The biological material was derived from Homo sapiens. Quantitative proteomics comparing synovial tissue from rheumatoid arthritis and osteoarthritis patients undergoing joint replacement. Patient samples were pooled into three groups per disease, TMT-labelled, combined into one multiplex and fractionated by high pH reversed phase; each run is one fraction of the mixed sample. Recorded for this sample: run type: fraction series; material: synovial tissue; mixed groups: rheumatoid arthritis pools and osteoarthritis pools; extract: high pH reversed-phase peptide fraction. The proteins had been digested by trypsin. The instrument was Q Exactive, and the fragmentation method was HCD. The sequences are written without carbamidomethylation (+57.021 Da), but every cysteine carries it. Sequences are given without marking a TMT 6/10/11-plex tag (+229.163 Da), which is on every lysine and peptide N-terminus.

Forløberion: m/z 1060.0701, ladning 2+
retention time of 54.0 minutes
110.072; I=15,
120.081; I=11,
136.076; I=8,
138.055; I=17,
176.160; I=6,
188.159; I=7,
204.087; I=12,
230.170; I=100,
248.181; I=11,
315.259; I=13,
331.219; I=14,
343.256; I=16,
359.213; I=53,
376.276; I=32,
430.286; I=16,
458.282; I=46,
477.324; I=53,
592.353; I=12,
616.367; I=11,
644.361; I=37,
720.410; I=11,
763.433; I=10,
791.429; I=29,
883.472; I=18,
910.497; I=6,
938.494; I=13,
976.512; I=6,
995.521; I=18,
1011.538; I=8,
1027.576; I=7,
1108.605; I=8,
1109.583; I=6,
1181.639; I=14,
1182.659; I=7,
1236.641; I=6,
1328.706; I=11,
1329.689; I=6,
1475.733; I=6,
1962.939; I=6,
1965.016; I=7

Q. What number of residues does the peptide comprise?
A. 13 residues long.

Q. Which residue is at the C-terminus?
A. Lysine, i.e. K.

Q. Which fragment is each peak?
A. y1 376.276; y2 477.324; y3 592.353; y4 720.410; y5 883.472; y6 1011.538; y8 1181.639; y9 1328.706; b1 359.213; b2 458.282; b3 644.361; b4 791.429; b5 938.494; b6 995.521; b7 1108.605; a1 331.219; a2 430.286; a3 616.367; a4 763.433; F immonium 120.081; Y immonium 136.076; intact tag 230.170

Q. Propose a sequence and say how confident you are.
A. EVWFFGLQYQDTK (99%)